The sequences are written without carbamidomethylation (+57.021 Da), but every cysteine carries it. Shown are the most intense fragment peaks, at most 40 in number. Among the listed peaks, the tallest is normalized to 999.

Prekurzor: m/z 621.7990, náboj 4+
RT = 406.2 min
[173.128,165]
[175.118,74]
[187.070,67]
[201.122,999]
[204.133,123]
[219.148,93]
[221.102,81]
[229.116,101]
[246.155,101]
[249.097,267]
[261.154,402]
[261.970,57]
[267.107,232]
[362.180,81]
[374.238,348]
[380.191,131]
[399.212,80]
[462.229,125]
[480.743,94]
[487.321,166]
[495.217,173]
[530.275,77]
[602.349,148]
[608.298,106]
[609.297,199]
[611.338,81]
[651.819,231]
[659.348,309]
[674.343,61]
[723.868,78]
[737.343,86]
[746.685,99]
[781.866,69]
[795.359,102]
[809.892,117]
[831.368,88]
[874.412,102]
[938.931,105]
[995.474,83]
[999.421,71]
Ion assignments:
187.070: int(EG)
201.122: a2
204.133: y2
229.116: b2
249.097: int(EH-H2O)
261.154: y3
267.107: int(EH)
362.180: int(IEH-H2O)
374.238: y4
380.191: int(IEH)
487.321: y5
495.217: b4
602.349: y6
608.298: b5
659.348: y11^2+
723.868: y12^2+
737.343: b6
809.892: y14^2+
831.368: int(PREFWD)
874.412: y15^2+
938.931: y16^2+
995.474: y17^2+
999.421: b16^2+
Assignment: DIEHIEEGDEPREFWDILGGK - 0.99
PTMs: none
Monoisotopic mass: 2483.1605 Da
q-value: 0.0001
Protein: HP domain-containing protein (TRIADDRAFT_54421, B3RRZ6)
Neutral mass: 2483.167 Da
Order taken from the database: D1-I2, E3-H4, G8-D9, P11-W15, G20-K21

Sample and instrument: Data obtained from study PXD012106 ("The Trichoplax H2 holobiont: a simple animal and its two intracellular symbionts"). The sample was prepared from Trichoplax sp. H2. Sample conditions: material: whole animals. Cleaved with trypsin. Mass spectrometer: Q Exactive. Fragmentation method: HCD.